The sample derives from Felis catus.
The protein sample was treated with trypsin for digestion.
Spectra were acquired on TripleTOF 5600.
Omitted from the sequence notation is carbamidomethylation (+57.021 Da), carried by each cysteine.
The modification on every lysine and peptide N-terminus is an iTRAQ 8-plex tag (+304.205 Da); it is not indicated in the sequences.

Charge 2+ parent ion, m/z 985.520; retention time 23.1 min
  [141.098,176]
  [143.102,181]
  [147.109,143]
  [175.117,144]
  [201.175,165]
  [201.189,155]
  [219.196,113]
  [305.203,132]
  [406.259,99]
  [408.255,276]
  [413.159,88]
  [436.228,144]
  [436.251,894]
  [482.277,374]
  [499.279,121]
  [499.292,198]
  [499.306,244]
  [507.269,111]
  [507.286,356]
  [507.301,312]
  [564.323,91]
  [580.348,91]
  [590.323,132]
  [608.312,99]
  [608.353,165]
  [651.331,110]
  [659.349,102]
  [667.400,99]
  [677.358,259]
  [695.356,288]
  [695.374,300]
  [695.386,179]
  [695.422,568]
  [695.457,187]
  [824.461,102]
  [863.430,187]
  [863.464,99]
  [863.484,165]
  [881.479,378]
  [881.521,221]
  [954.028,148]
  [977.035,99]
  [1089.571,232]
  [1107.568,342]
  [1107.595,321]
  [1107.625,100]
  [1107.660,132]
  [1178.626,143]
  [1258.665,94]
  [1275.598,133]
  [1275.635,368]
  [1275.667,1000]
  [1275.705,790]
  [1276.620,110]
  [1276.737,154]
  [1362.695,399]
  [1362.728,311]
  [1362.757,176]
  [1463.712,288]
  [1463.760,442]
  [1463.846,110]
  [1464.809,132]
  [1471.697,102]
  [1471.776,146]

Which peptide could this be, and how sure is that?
{"MATSPAPEGEPVPQVR": 0.99}

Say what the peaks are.
mz,ion
175.117,y1
499.292,y4
695.422,y6
824.461,y7
881.479,y8
1107.568,y10
1178.626,y11
1275.667,y12
1362.695,y13
1463.760,y14
436.251,b1
507.286,b2
695.374,b4
863.464,b6
1089.571,b8
1275.635,b10
482.277,y4-NH3
1258.665,y12-NH3
590.323,b3-H2O
677.358,b4-H2O
408.255,a1
580.348,a3

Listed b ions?
b1, b2, b4, b6, b8 and b10.

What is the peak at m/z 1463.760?
m/z 1463.760 is assigned as y14, that is, the last 14 residues (TSPAPEGEPVPQVR), charge 1+.

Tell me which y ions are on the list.
y1, y4, y6, y7, y8, y10, y11, y12, y13 and y14.